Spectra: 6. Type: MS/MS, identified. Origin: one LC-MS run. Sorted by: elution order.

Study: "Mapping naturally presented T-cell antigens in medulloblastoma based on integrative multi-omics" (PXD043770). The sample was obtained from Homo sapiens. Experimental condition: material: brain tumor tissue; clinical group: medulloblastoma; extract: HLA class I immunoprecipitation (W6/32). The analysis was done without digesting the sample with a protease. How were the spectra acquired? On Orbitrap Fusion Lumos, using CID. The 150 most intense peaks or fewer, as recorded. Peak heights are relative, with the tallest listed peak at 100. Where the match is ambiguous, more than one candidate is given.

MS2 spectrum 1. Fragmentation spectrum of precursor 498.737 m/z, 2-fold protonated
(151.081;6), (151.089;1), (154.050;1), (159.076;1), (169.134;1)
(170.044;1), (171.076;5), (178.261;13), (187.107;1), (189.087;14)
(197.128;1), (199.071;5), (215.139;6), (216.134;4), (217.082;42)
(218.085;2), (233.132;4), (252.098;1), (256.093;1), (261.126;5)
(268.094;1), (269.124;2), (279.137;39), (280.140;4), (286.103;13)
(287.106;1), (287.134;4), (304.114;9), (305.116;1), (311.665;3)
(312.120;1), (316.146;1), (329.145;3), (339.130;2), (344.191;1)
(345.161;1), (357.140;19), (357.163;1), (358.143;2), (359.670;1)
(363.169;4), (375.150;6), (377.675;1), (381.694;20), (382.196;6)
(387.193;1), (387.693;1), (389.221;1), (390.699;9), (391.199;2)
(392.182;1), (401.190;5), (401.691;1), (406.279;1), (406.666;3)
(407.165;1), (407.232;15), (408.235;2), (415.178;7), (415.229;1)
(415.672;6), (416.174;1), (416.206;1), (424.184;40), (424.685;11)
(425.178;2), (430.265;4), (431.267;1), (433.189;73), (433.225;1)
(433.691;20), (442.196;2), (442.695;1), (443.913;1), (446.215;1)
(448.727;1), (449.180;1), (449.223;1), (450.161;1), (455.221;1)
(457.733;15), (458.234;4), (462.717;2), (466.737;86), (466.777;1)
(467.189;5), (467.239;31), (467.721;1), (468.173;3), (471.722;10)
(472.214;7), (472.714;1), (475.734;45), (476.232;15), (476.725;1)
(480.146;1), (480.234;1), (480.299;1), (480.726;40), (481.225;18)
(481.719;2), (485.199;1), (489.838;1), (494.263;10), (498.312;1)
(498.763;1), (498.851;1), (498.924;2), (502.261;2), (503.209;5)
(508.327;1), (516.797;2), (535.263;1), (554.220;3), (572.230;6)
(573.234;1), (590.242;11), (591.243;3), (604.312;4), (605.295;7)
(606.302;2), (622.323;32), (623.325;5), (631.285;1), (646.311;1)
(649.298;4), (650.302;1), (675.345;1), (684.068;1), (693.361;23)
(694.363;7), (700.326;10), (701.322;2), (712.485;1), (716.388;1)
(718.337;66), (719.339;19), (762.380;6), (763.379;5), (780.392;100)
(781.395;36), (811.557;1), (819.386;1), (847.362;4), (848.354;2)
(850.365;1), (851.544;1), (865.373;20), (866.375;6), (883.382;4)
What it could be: {"SESAQSKM(ox)L": "very high"}
Modifications: oxidation on M8
Peak assignments: 159.076: internal SA | 189.087: a2+ | 199.071: b2-H2O+ | 215.139: y2-CH4SO+ | 216.134: internal SK | 217.082: b2+ | 218.085: b2+ isotope | 261.126: y2-H2O+ | 269.124: internal SAQ-H2O | 279.137: y2+ | 280.140: y2+ isotope | 286.103: b3-H2O+ | 287.106: b3-H2O+ isotope | 287.134: internal SAQ | 304.114: b3+ | 305.116: b3+ isotope | 311.665: y5++ | 344.191: internal QSK | 345.161: internal SKM(ox)-H2O | 357.140: b4-H2O+ | 358.143: b4-H2O+ isotope | 359.670: b7++ | 363.169: internal SKM(ox) | 375.150: b4+ | 381.694: y7-H2O++ | 382.196: y7-H2O++ isotope | 389.221: y3-H2O+ | 390.699: y7++ | 391.199: y7++ isotope | 407.232: y3+ | 408.235: y3+ isotope | 415.229: internal AQSK | 424.184: b8-H2O++ | 424.685: b8-H2O++ isotope | 430.265: y4-CH4SO+ | 431.267: y4-CH4SO+ isotope | 433.189: b8++ | 433.691: b8++ isotope | 446.215: y8-H2O++ | 455.221: y8++ | 466.737: precursor-CH4SO++ | 467.239: precursor-CH4SO++ isotope | 485.199: b5-H2O+ | 494.263: y4+ | 503.209: b5+ | 572.230: b6-H2O+ | 573.234: b6-H2O+ isotope | 590.242: b6+ | 591.243: b6+ isotope | 604.312: y5-H2O+ | 605.295: y5-NH3+ | 606.302: y5-NH3+ isotope | 622.323: y5+ | 623.325: y5+ isotope | 675.345: y6-H2O+ | 693.361: y6+ | 694.363: y6+ isotope | 700.326: b7-H2O+ | 718.337: b7+ | 719.339: b7+ isotope | 762.380: y7-H2O+ | 763.379: y7-H2O+ isotope | 780.392: y7+ | 781.395: y7+ isotope | 847.362: b8-H2O+ | 865.373: b8+ | 866.375: b8+ isotope

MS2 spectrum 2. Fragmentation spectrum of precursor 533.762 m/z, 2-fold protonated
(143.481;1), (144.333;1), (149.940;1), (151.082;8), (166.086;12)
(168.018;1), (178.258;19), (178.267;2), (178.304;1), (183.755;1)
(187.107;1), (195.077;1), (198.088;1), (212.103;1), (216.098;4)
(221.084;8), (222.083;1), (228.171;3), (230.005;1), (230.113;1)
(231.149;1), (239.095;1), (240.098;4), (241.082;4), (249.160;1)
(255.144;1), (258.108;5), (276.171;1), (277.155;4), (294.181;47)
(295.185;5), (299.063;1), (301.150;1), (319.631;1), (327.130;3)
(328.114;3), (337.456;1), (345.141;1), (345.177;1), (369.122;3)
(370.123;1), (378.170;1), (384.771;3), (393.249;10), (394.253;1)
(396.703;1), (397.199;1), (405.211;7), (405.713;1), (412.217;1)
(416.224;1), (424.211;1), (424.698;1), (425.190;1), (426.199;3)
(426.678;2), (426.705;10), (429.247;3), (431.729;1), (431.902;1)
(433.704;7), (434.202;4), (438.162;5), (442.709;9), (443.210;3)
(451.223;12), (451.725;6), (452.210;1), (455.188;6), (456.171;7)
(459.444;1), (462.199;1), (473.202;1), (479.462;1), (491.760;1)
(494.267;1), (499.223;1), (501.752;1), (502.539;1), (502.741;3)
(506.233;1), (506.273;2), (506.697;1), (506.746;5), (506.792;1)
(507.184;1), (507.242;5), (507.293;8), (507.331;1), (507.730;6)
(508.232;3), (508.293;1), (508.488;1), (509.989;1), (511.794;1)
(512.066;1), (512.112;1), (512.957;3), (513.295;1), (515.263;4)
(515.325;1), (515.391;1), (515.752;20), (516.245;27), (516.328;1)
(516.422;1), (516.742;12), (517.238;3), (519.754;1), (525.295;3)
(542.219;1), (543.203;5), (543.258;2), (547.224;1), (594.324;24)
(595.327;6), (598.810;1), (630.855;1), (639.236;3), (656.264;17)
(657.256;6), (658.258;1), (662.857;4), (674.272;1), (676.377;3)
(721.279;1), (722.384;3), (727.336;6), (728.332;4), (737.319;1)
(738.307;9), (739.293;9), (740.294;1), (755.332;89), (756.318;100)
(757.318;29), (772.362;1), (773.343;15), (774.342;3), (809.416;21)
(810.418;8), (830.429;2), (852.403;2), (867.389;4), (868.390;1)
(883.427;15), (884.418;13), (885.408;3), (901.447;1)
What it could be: {"QESQSNVKF": "very high"}
Modifications: none
Peak assignments: 166.086: y1+ | 198.088: internal SQ-H2O | 216.098: internal SQ | 228.171: internal VK | 230.113: a2+ | 240.098: b2-H2O+ | 241.082: b2-NH3+ | 258.108: b2+ | 276.171: y2-H2O+ | 277.155: y2-NH3+ | 294.181: y2+ | 295.185: y2+ isotope | 301.150: internal SNV | 327.130: b3-H2O+ | 328.114: b3-NH3+ | 345.141: b3+ | 393.249: y3+ | 394.253: y3+ isotope | 396.703: y7-NH3++ | 405.211: y7++ | 405.713: y7++ isotope | 429.247: internal SNVK | 442.709: b8-NH3++ | 443.210: b8-NH3++ isotope | 451.223: b8++ | 451.725: b8++ isotope | 455.188: b4-H2O+ | 456.171: b4-NH3+ | 473.202: b4+ | 507.293: y4+ | 542.219: b5-H2O+ | 543.203: b5-NH3+ | 594.324: y5+ | 595.327: y5+ isotope | 656.264: b6-H2O+ | 674.272: b6+ | 722.384: y6+ | 755.332: b7-H2O+ | 756.318: b7-NH3+ | 757.318: b7-NH3+ isotope | 773.343: b7+ | 774.342: b7+ isotope | 809.416: y7+ | 810.418: y7+ isotope | 883.427: b8-H2O+ | 884.418: b8-NH3+

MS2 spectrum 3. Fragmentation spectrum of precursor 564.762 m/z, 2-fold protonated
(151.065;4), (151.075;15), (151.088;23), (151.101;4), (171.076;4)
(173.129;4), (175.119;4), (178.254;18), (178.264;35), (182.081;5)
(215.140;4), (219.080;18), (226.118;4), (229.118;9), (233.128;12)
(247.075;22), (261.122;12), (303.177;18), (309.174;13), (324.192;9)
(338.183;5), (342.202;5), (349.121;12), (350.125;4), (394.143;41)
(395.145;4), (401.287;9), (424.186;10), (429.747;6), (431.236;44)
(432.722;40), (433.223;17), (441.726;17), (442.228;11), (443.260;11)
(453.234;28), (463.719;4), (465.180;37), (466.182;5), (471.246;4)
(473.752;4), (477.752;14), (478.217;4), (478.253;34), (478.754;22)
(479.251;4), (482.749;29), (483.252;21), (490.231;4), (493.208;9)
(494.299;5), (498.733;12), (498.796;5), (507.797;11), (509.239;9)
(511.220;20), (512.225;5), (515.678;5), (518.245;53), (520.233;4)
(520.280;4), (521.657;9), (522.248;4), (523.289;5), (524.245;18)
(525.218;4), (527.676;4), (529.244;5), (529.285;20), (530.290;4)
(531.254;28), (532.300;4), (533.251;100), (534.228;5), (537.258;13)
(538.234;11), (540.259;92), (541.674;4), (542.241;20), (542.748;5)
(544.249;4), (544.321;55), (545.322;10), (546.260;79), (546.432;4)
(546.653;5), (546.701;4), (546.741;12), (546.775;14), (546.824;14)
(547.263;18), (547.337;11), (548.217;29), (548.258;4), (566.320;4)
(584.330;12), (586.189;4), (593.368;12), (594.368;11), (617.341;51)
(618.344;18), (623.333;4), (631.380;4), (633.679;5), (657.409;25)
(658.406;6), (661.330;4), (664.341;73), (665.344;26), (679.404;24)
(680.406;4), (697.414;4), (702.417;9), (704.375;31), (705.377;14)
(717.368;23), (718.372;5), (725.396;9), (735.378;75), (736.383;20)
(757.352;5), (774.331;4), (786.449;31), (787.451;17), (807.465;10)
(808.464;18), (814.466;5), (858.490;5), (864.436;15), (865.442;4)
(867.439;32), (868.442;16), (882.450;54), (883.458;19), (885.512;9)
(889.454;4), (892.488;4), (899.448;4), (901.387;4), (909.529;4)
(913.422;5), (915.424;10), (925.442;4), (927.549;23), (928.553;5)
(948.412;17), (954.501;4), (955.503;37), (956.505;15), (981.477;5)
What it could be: {"DMFATPQYR": "very high"}
Modifications: none
Peak assignments: 175.119: y1+ | 219.080: a2+ | 247.075: b2+ | 338.183: y2+ | 394.143: b3+ | 395.145: b3+ isotope | 432.722: y7-H2O++ | 433.223: y7-H2O++ isotope | 441.726: y7++ | 442.228: y7++ isotope | 465.180: b4+ | 466.182: b4+ isotope | 490.231: internal TPQY | 498.733: y8-NH3++ | 548.217: b5-H2O+ | 664.341: y5+ | 665.344: y5+ isotope | 717.368: y6-H2O+ | 718.372: y6-H2O+ isotope | 735.378: y6+ | 736.383: y6+ isotope | 864.436: y7-H2O+ | 865.442: y7-H2O+ isotope | 882.450: y7+ | 883.458: y7+ isotope
Apparently also in the isolation window: ELVEIIQQR, 2+, precursor 564.32. Ions: 303.177: y2+ | 342.202: b3+ | 431.236: y3+ | 471.246: b4+ | 544.321: y4+ | 584.330: b5+ | 657.409: y5+ | 697.414: b6+ | 786.449: y6+ | 885.512: y7+

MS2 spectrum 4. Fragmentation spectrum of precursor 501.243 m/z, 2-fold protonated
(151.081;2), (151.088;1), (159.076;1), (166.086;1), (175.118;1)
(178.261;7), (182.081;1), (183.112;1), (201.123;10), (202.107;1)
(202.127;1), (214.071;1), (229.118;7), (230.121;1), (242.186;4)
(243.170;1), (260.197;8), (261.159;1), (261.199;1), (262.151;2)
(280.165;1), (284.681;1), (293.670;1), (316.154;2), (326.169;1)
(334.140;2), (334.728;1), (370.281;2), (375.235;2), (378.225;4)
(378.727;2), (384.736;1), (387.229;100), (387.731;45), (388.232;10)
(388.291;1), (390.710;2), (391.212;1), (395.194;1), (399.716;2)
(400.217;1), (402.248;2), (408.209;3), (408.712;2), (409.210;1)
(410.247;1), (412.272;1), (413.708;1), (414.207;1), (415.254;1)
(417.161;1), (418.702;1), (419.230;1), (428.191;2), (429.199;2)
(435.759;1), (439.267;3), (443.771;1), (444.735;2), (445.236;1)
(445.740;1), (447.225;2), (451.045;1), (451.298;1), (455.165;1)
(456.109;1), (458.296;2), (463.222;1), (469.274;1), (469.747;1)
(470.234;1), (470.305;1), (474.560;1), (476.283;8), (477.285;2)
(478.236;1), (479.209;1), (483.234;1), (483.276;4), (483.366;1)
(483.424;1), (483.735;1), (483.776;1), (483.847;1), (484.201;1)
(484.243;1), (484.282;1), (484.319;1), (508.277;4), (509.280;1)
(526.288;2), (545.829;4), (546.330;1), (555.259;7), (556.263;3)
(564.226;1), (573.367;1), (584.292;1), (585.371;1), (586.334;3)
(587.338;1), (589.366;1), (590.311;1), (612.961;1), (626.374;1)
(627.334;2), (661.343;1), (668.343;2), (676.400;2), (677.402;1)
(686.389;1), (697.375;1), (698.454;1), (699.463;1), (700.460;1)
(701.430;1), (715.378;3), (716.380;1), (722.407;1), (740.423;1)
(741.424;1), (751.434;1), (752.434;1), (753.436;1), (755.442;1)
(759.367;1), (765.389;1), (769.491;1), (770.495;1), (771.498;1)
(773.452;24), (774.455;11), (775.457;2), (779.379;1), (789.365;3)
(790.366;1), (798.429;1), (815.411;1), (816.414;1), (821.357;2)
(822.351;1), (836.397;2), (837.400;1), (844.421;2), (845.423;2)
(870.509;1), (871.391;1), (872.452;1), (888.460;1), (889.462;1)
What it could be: {"GEFLGM(ox)KGF": "high"}
Modifications: oxidation on M6
Peak assignments: 159.076: a2+ | 166.086: y1+ | 334.140: b3+ | 408.209: y7++ | 408.712: y7++ isotope | 409.210: y7++ 2nd isotope | 418.702: b8++ | 419.230: a4+ | 447.225: b4+ | 555.259: y5+ | 556.263: y5+ isotope | 668.343: y6+ | 715.378: b7-CH4SO+ | 716.380: b7-CH4SO+ isotope | 779.379: b7+ | 815.411: y7+ | 816.414: y7+ isotope | 836.397: b8+ | 837.400: b8+ isotope
Apparently also in the isolation window: DLPSITISR, 2+, precursor 501.28. Ions: 175.118: y1+ | 229.118: b2+ | 262.151: y2+ | 326.169: b3+ | 375.235: y3+ | 476.283: y4+ | 526.288: b5+ | 589.366: y5+ | 627.334: b6+ | 676.400: y6+ | 740.423: b7+ | 773.452: y7+

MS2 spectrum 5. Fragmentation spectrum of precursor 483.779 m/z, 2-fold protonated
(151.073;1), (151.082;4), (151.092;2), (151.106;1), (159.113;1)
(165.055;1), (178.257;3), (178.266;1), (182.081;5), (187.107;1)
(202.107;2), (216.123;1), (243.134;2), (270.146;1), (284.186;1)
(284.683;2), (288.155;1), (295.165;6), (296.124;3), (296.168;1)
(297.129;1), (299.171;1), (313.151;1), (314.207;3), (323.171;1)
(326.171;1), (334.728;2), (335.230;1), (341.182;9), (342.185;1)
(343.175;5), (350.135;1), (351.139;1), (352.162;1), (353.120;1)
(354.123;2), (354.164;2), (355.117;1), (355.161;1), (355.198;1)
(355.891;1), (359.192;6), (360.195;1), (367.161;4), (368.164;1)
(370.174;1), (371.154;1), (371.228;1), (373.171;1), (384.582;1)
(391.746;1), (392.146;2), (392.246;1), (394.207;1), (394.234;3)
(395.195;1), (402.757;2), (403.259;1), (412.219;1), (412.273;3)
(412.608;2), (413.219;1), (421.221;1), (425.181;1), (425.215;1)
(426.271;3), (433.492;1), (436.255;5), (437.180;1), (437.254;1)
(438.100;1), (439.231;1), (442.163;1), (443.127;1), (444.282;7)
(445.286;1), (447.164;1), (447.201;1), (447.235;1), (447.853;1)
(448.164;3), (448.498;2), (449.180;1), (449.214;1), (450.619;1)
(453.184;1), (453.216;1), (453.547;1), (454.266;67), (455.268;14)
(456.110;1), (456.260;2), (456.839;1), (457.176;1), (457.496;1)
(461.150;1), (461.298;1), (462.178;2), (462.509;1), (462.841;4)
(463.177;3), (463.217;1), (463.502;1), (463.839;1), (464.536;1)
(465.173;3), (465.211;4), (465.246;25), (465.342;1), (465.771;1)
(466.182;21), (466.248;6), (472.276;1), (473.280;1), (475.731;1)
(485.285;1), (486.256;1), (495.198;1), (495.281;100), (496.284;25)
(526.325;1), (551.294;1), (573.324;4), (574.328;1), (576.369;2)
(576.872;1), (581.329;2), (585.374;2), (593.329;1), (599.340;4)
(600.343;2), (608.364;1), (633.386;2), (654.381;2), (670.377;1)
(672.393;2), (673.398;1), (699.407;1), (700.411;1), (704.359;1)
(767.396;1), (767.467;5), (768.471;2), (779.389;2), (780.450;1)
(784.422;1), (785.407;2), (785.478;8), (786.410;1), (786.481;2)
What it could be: {"SVTAITVLY": "very high"}
Modifications: none
Peak assignments: 159.113: a2+ | 182.081: y1+ | 187.107: b2+ | 270.146: b3-H2O+ | 288.155: b3+ | 295.165: y2+ | 296.168: y2+ isotope | 314.207: internal ITV | 341.182: b4-H2O+ | 342.185: b4-H2O+ isotope | 359.192: b4+ | 360.195: b4+ isotope | 394.234: y3+ | 444.282: a5+ | 445.286: a5+ isotope | 454.266: b5-H2O+ | 455.268: b5-H2O+ isotope | 472.276: b5+ | 495.281: y4+ | 496.284: y4+ isotope | 573.324: b6+ | 574.328: b6+ isotope | 608.364: y5+ | 654.381: b7-H2O+ | 672.393: b7+ | 673.398: b7+ isotope | 767.467: b8-H2O+ | 768.471: b8-H2O+ isotope | 780.450: y7+ | 785.478: b8+ | 786.481: b8+ isotope

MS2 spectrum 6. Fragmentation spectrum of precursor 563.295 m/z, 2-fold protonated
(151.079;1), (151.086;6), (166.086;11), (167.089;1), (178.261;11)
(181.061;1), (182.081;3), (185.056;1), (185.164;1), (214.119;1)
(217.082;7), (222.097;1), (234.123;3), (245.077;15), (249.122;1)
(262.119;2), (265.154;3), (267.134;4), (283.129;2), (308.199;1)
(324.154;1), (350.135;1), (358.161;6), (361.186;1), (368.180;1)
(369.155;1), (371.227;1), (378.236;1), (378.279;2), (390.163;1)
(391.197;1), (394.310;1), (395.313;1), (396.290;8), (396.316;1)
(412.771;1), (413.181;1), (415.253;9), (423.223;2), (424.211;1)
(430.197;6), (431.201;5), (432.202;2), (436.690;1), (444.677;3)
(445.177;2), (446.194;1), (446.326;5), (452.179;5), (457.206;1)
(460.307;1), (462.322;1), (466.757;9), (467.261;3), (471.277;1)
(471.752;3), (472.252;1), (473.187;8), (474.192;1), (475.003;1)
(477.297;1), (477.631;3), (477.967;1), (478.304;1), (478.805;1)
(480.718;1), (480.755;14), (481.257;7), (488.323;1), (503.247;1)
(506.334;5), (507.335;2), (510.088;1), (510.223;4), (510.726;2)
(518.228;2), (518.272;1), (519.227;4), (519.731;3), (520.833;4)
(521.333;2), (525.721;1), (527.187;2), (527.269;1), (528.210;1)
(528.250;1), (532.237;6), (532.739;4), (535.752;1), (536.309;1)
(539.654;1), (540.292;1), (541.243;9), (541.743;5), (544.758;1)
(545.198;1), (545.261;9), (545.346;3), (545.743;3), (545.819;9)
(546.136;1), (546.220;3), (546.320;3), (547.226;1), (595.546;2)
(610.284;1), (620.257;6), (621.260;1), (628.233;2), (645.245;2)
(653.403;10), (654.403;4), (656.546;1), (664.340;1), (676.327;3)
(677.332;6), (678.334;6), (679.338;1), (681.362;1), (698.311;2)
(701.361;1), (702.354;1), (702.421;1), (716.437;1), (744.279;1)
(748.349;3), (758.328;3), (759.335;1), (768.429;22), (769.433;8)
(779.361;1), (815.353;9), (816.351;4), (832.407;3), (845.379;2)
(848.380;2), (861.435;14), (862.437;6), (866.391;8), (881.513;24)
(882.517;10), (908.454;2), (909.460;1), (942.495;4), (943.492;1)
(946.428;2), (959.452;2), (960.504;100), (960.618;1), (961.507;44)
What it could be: {"DELDFKLVF": "very high"}
Modifications: none
Peak assignments: 166.086: y1+ | 167.089: y1+ isotope | 217.082: a2+ | 245.077: b2+ | 265.154: y2+ | 358.161: b3+ | 378.236: y3+ | 391.197: internal DFK | 471.752: b8-H2O++ | 472.252: b8-H2O++ isotope | 473.187: b4+ | 474.192: b4+ isotope | 480.755: b8++ | 481.257: b8++ isotope | 488.323: y4-H2O+ | 506.334: y4+ | 507.335: y4+ isotope | 620.257: b5+ | 621.260: b5+ isotope | 653.403: y5+ | 654.403: y5+ isotope | 748.349: b6+ | 768.429: y6+ | 769.433: y6+ isotope | 861.435: b7+ | 862.437: b7+ isotope | 881.513: y7+ | 882.517: y7+ isotope | 942.495: b8-H2O+ | 943.492: b8-H2O+ isotope | 960.504: b8+ | 961.507: b8+ isotope